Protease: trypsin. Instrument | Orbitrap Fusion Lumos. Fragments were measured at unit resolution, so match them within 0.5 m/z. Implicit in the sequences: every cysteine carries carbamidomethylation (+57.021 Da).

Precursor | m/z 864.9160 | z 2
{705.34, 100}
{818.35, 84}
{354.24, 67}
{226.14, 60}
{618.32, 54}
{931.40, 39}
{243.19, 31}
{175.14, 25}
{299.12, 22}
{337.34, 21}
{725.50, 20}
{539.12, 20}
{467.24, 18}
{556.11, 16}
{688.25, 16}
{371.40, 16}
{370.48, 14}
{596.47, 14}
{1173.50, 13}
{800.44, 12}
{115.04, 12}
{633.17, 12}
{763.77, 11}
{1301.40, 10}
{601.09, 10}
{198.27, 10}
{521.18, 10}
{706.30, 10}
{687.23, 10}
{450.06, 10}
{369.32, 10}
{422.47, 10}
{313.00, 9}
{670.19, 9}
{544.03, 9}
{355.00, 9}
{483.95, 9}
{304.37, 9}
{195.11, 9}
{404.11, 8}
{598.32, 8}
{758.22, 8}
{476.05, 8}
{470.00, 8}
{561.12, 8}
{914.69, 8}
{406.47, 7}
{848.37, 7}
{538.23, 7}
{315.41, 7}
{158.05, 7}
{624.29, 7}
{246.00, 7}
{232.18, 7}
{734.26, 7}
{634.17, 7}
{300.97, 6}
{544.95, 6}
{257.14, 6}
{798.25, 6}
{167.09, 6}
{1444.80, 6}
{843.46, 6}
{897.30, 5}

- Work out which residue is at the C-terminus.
  Arginine [R].

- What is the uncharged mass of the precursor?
  It is 1727.817 Da, since (m/z − 1.00728) × 2 gives that value.

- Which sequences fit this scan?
  DSPQQLELLSGPCER, 0.99

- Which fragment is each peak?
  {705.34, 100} y6
{818.35, 84} y7
{354.24, 67} ?
{226.14, 60} ?
{618.32, 54} y5
{931.40, 39} y8
{243.19, 31} ?
{175.14, 25} y1
{299.12, 22} ?
{337.34, 21} ?
{725.50, 20} ?
{539.12, 20} b5-NH3
{467.24, 18} ?
{556.11, 16} b5
{688.25, 16} y6-NH3
{371.40, 16} ?
{370.48, 14} ?
{596.47, 14} ?
{1173.50, 13} y10
{800.44, 12} ?
{115.04, 12} ?
{633.17, 12} ?
{763.77, 11} y13^2+
{1301.40, 10} y11
{601.09, 10} y5-NH3
{198.27, 10} ?
{521.18, 10} ?
{706.30, 10} y6 M+1
{687.23, 10} y6-H2O
{450.06, 10} ?
{369.32, 10} ?
{422.47, 10} ?
{313.00, 9} ?
{670.19, 9} ?
{544.03, 9} y4-NH3
{355.00, 9} ?
{483.95, 9} ?
{304.37, 9} ?
{195.11, 9} ?
{404.11, 8} ?
{598.32, 8} ?
{758.22, 8} ?
{476.05, 8} ?
{470.00, 8} ?
{561.12, 8} y4
{914.69, 8} ?
{406.47, 7} ?
{848.37, 7} ?
{538.23, 7} b5-H2O
{315.41, 7} ?
{158.05, 7} y1-NH3
{624.29, 7} ?
{246.00, 7} ?
{232.18, 7} ?
{734.26, 7} ?
{634.17, 7} ?
{300.97, 6} ?
{544.95, 6} ?
{257.14, 6} ?
{798.25, 6} b7
{167.09, 6} ?
{1444.80, 6} ?
{843.46, 6} ?
{897.30, 5} ?